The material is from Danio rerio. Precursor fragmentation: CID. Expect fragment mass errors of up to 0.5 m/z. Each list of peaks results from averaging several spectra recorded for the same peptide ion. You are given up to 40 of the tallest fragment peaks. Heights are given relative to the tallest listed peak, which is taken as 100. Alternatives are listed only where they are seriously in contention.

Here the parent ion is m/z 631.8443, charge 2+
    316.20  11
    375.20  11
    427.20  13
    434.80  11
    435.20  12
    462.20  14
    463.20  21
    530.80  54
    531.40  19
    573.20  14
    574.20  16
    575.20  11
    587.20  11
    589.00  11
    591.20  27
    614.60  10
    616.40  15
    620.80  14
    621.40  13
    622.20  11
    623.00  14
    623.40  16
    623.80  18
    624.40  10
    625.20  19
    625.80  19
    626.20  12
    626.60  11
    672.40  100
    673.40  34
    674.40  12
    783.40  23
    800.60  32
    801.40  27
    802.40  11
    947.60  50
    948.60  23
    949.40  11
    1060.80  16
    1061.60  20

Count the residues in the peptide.
Length: 11 residues.

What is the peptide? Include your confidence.
* AMLFQPLSDLK - secure

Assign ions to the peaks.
[(316.20, "b(3)"), (375.20, "y(3)"), (435.20, "a(4)"), (462.20, "y(4)"), (463.20, "b(4)"), (530.80, "y(9)(2+)"), (573.20, "b(5)-18"), (574.20, "b(5)-17"), (591.20, "b(5)"), (623.00, "parent-18(2+)"), (672.40, "y(6)"), (673.40, "y(6) 13C"), (783.40, "b(7)-18 or y(7)-17"), (800.60, "y(7)"), (947.60, "y(8)"), (948.60, "y(8) 13C"), (1060.80, "y(9)")]

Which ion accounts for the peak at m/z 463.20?
The peak at m/z 463.20 is assigned to b(4), which represents the first 4 residues (AMLF), charge 1+.

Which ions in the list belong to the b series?
b3, b4 and b5.